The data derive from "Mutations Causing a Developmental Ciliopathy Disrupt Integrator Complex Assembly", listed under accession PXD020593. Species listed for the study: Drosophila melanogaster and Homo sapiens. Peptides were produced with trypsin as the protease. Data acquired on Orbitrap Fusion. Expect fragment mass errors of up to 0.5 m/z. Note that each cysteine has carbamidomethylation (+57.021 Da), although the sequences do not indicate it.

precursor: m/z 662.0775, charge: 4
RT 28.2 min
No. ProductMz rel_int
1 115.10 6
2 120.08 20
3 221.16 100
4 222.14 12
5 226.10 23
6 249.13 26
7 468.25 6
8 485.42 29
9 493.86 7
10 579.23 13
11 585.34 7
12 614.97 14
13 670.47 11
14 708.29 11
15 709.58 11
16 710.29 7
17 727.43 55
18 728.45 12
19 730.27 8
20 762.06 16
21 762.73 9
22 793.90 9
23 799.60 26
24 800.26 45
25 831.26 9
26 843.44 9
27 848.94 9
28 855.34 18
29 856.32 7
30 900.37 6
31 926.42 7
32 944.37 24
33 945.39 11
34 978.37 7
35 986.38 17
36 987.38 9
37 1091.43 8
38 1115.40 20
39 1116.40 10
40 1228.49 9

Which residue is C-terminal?
R, that is, arginine.

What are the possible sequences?
TFLSEREDLTPQIEMFEFKER (near certain)

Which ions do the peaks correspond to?
Imm-F: 120.08
a2: 221.16
b2: 249.13
y11^3+: 485.42
y7^2+: 493.86
y4: 579.23
y9^2+: 614.97
y5: 708.29
b12^2+: 709.58
y11^2+: 727.43
y18^3+: 762.06
y19^3+: 799.60
y20^3+: 848.94
y6: 855.34
y6 iso1: 856.32
b8: 978.37
y7: 986.38
y7 iso1: 987.38
b9: 1091.43
y8: 1115.40
y8 iso1: 1116.40
y9: 1228.49

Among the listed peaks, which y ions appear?
y4, y5, y6, y7, y8, y9, y11, y18, y19 and y20.

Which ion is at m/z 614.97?
m/z 614.97 is identified as y9^2+, representing the last 9 residues (IEMFEFKER), charge 2+.

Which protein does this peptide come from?
Integrator complex subunit 1 (IntS1, Q9W1C5, Drosophila melanogaster), residues 495 to 515.